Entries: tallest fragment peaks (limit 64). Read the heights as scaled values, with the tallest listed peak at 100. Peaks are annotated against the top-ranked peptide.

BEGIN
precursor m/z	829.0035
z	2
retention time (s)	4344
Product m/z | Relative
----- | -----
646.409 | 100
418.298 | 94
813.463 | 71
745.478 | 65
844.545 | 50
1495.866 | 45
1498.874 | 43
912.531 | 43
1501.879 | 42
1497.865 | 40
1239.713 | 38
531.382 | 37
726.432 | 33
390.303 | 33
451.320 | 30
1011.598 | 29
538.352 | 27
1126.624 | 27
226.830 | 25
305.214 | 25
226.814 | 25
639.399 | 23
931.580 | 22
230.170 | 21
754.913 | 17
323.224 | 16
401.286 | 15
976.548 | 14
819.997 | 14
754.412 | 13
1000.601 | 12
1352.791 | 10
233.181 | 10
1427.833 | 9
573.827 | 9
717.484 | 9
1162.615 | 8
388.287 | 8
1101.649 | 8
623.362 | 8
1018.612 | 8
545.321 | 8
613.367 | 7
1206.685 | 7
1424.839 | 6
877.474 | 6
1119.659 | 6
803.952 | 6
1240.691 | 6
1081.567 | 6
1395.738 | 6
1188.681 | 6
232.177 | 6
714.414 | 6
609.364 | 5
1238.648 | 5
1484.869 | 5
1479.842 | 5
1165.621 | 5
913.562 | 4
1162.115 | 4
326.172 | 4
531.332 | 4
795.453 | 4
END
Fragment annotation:
cleaved tag	305.214
a1	390.303
b1	418.298
y1	451.320
b2	531.382
y2	538.352
y3	639.399
b3	646.409
a4	717.484
y4	726.432
b4	745.478
y5-H2O	795.453
y5	813.463
p-H2O^2+	819.997
b5	844.545
y6	912.531
b6-H2O	913.562
b6	931.580
b7-H2O	1000.601
y7	1011.598
b7	1018.612
b8-H2O	1101.649
b8	1119.659
y8	1126.624
b9-H2O	1188.681
b9	1206.685
y9	1239.713
Likeliest peptide: [+304.2071]-IIDVVSSTSK[+304.2071] (prob. 99%)
Modified residues: a TMTpro tag on the N-terminus and a TMTpro tag on K10
Elemental formula: C61[13C]14H131N13[15N]4O23
Theoretical neutral mass: 1655.9955 Da
Error: -1.8 ppm
From protein: Uncharacterized protein (Bd2680, Q6MJT8)
Protein positions: 548-557
Taxon: Bdellovibrio bacteriovorus
Precursor neutral mass: 1655.992 Da
Residues whose order the peaks leave open: none

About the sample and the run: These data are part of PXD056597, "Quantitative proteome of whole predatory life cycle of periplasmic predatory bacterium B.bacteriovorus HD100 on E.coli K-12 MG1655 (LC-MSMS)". Taxon: Bdellovibrio bacteriovorus HD100. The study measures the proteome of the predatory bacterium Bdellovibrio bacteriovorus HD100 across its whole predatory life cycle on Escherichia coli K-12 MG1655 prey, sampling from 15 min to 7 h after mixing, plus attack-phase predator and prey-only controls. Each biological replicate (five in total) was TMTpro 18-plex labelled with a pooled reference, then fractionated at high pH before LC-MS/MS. Conditions of this sample: strain: HD100 and K-12 MG1655; material: cell pellet; genotype: wild type; medium: Ca/HEPES buffer. The sample was digested using trypsin. Source instrument: Orbitrap Fusion Lumos.